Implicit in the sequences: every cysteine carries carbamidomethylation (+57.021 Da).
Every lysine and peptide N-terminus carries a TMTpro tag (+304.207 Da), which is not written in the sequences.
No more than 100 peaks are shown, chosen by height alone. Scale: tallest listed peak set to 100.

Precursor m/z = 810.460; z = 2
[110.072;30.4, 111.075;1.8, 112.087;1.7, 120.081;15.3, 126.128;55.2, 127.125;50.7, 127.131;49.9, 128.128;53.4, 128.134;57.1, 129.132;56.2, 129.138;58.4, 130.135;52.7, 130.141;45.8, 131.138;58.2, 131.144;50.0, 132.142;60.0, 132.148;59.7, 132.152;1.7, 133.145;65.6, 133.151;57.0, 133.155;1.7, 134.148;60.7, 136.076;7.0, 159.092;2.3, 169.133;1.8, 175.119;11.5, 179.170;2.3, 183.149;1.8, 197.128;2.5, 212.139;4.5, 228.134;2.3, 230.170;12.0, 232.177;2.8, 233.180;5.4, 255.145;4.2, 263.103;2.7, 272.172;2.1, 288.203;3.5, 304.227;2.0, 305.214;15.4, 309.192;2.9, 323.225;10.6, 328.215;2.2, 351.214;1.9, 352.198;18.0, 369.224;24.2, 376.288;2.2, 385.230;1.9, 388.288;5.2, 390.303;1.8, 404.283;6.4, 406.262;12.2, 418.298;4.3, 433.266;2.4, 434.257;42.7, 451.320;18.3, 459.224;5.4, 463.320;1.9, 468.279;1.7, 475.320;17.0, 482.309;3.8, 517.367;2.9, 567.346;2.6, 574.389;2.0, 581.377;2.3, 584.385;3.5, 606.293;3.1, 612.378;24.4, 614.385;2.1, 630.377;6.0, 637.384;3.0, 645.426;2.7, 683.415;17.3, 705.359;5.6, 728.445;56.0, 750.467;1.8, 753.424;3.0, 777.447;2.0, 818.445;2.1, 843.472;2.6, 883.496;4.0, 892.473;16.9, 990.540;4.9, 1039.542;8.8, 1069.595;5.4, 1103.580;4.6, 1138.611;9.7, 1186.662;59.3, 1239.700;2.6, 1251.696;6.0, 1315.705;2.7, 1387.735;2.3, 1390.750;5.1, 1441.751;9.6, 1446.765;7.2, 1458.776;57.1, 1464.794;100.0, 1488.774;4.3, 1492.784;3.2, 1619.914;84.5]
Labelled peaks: 175.119 [y1], 272.172 [y2], 369.224 [y3], 482.309 [y4], 581.377 [y5], 728.445 [y6], 843.472 [y7], 990.540 [y8], 1186.662 [y10], 434.257 [b1], 630.377 [b3], 777.447 [b4], 892.473 [b5], 1039.542 [b6], 1138.611 [b7], 1251.696 [b8], 255.145 [y2-NH3], 351.214 [y3-H2O], 352.198 [y3-NH3], 406.262 [a1], 1619.914 [prec], 459.224 [int. PVFD], 606.293 [int. PVFDF], 705.359 [int. PVFDFV], 112.087 [imm. R-NH3], 120.081 [imm. F], 305.214 [cleaved tag], 126.128 [reporter], 127.125 [reporter], 127.131 [reporter], 128.128 [reporter], 128.134 [reporter], 129.132 [reporter], 129.138 [reporter], 130.135 [reporter], 130.141 [reporter], 131.138 [reporter], 131.144 [reporter], 132.142 [reporter], 132.148 [reporter], 132.152 [reporter], 133.145 [reporter], 133.151 [reporter], 133.155 [reporter], 134.148 [reporter]
Interpretation: EPVFDFVLPPR
Est. probability: 99%
PTMs: only the fixed ones | Chemical formula: C72[13C]7H119N15[15N]2O19 | Monoisotopic mass: 1618.9044 Da | Explained intensity: 75% | Source protein: Large ribosomal subunit protein mL38 (MRPL38, A0A9F2R6D7) | Location: 339-349 | Residues the ladder does not order: P2-V3

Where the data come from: The sample was prepared from Python bivittatus. Sample details: material: heart ventricle tissue; mixed: pooled feeding timepoints (TMT multiplex). The protein sample was treated with trypsin for digestion. Spectra from Q Exactive HF-X. Fragments with a clear isotope pattern were recalculated as singly charged ions.